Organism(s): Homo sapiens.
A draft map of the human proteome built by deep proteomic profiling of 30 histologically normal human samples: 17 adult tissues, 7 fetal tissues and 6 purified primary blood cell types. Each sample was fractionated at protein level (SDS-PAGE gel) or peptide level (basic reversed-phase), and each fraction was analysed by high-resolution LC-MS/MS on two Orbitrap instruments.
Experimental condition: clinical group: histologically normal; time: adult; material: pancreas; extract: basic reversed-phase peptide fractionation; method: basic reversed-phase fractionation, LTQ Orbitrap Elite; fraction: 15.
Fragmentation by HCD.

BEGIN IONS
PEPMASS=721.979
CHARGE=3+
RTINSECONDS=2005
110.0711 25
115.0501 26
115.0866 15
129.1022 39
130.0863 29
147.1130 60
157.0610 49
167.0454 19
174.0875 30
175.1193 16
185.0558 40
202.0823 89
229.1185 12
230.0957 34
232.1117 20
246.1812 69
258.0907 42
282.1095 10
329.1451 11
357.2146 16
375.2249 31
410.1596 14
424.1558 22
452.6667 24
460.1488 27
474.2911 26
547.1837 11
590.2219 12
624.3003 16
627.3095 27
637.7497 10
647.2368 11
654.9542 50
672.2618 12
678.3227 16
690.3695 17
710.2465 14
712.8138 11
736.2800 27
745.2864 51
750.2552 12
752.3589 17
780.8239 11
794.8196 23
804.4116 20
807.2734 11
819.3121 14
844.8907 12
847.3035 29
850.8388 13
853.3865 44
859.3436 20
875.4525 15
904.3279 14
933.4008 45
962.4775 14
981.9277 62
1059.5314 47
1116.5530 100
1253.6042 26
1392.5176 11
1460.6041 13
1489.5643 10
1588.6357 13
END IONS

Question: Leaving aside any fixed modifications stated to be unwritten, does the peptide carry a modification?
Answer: Yes. What should be reported: carbamidomethylation on C4.

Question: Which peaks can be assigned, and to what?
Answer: y1 +K at 147.1130 | y2 +V at 246.1812 | y3 +E at 375.2249 | y4 +V at 474.2911 | y6 +SE at 690.3695 | y7 +N at 804.4116 | y8 +A at 875.4525 | y9 +S at 962.4775 | y10 +P at 1059.5314 | y11 +G at 1116.5530 | y12 +H at 1253.6042 | y12^2 at 627.3095 | y14^2 +SY at 752.3589 | y16^2 +SD at 853.3865 | y17^2 +C[+57.0215] at 933.4008 | y18^2 +P at 981.9277 | y18^3 at 654.9542 | b2 +SN at 202.0823 | y1-H2O at 129.1022 | y1-NH3 at 130.0863 | y3-H2O at 357.2146 | b2-NH3 at 185.0558 | b3-NH3 at 282.1095 | a2 at 174.0875 | int. EV at 229.1185 | int. PC[+57.0215]-CO at 230.0957 | int. PC[+57.0215] at 258.0907 | int. PC[+57.0215]SD at 460.1488 | int. PC[+57.0215]SDS at 547.1837 | int. PC[+57.0215]SDSY at 710.2465 | imm H at 110.0711

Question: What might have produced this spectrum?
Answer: SNPC[+57.0215]SDSYHGPSANSEVEVK
Est. probability: 0.99
Other candidates: n/a